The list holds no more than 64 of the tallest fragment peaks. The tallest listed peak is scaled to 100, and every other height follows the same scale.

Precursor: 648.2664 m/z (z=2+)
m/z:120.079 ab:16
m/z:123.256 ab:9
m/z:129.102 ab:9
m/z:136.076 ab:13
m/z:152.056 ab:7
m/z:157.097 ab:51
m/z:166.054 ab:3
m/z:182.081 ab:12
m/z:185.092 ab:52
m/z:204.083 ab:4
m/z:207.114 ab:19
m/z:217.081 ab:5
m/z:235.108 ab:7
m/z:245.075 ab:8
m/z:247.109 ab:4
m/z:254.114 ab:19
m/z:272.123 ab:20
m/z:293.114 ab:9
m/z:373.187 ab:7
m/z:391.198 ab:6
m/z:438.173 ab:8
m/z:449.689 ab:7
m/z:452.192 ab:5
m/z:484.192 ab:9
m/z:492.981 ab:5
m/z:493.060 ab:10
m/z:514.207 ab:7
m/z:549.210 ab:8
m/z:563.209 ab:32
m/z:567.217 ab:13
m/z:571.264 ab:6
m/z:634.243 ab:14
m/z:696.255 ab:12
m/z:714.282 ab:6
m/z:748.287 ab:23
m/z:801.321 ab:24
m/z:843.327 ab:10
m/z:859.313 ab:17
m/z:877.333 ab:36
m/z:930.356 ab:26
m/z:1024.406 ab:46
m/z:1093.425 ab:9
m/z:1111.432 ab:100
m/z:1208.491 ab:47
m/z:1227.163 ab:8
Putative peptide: SPSFENAHDEY
Estimated confidence: high
Error: +6.2 ppm; Explained intensity: 76%; Cleavages seen: 8 of 10; Neutral mass: 1294.518 Da; Order not fixed by the main ion series: H8-E10
Annotated peaks:
- y1, 182.081
- y4, 563.209
- y5, 634.243
- y6, 748.287
- y7, 877.333
- y8, 1024.406
- y9, 1111.432
- y10, 1208.491
- b2, 185.092
- b3, 272.123
- y2-H2O, 293.114
- y7-H2O, 859.313
- y9-H2O, 1093.425
- b3-H2O, 254.114
- b9-H2O++, 484.192
- b10-NH3++, 549.210
- a2, 157.097
- int. SF-CO, 207.114
- int. DE-CO, 217.081
- int. SF, 235.108
- int. DE, 245.075
- int. NAHD, 438.173
- int. ENAH, 452.192
- imm F, 120.079
- imm Y, 136.076

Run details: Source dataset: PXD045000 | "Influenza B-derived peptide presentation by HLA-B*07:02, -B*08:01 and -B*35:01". The analysed material came from Homo sapiens. No protease step here; the peptides were measured undigested. For these measurements the instrument was Q Exactive.